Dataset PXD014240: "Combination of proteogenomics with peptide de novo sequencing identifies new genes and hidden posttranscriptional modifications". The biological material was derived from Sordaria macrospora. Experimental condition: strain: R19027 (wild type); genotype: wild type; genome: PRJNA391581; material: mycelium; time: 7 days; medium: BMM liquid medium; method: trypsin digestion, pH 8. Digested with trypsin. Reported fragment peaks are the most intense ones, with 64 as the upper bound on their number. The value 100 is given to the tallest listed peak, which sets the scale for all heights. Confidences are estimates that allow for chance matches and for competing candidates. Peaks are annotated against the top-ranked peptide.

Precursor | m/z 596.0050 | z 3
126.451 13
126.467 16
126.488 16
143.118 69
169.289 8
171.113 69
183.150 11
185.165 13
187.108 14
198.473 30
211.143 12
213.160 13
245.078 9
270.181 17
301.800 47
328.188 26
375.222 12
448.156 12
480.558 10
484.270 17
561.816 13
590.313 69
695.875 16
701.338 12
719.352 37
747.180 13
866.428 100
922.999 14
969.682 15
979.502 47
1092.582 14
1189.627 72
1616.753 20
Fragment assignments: [(143.12, "a(2)"), (171.11, "b(2)"), (183.15, "int(PL-CO)"), (185.17, "int(VL-CO)"), (211.14, "int(PL)"), (213.16, "int(VL)"), (270.18, "b(3)"), (328.19, "int(VLD)"), (375.22, "y(3)"), (590.31, "y(5)"), (701.34, "y(6)-H2O"), (719.35, "y(6)"), (866.43, "y(7)"), (979.50, "y(8)"), (1092.58, "y(9)"), (1189.63, "y(10)")]
Matches:
  AVVLDVPLLFESQLDK - 0.99
PTMs: none
Formula: C83H136N18O25
Monoisotopic mass: 1784.9924 Da
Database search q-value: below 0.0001
Protein match: Dephospho-CoA kinase (SMACR_06457, A0A8S8ZNR2)
Precursor neutral mass: 1784.993 Da
Residues whose order the peaks leave open: A1-V2, L4-V6, S12-Q13, L14-K16